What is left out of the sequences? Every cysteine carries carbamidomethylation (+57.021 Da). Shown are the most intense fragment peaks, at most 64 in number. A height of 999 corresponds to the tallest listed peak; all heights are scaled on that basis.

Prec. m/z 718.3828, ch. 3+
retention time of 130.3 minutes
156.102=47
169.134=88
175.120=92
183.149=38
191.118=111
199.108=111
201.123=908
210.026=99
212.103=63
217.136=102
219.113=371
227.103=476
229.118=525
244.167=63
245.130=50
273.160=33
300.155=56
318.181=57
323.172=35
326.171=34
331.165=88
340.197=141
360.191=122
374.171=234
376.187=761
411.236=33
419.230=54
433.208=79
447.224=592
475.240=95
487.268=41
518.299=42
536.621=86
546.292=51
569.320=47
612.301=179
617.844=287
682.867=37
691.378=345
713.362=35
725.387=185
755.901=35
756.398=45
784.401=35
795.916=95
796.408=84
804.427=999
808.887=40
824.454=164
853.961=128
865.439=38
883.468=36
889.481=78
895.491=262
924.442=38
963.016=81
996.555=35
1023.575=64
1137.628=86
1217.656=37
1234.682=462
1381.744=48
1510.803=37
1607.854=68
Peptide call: DIFAVPEFPNKAVLHNWR
Reliability: very high, 99%
Other candidates: none
Modified residues: none | Monoisotopic mass: 2152.1218 Da | Precursor error: +2.2 ppm | Intensity explained: 88% | Protein: Ribosomal protein L11, putative (LtaPh_2722900, A0A640KJI4) | Organism: Leishmania tarentolae | Measured neutral mass: 2152.127 Da
Fragment matches:
y1 175.12
FA-CO internal 191.12
PE-CO internal 199.11
a2 201.12
PN internal 212.10
FP-CO internal 217.14
FA internal 219.11
PE internal 227.10
b2 229.12
FP internal 245.13
FAV internal 318.18
VPE internal 326.17
PNK internal 340.20
PEF internal 374.17
b3 376.19
PNKA internal 411.24
a4 419.23
b4 447.22
y3 475.24
FPNK internal 487.27
a5 518.30
b5 546.29
y9++ 569.32
y4 612.30
y10++ 617.84
y11-NH3++ 682.87
y11++ 691.38
PEFPNK internal 713.36
y5 725.39
y12++ 755.90
y12++ M+1 756.40
y13-NH3++ 795.92
y13++ 804.43
y6 824.45
y14++ 853.96
y15++ 889.48
y7 895.49
y16++ 963.02
y9 1137.63
y10-NH3 1217.66
y10 1234.68
y11 1381.74
y12 1510.80
y13 1607.85

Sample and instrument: Species listed for the study: Leishmania tarentolae and Trypanosoma cruzi cruzi. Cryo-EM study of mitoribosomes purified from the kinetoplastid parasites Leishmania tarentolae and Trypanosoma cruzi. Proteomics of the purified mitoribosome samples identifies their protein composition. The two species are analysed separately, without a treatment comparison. Cleaved with trypsin. Mass spectrometer Q Exactive, fragmentation HCD.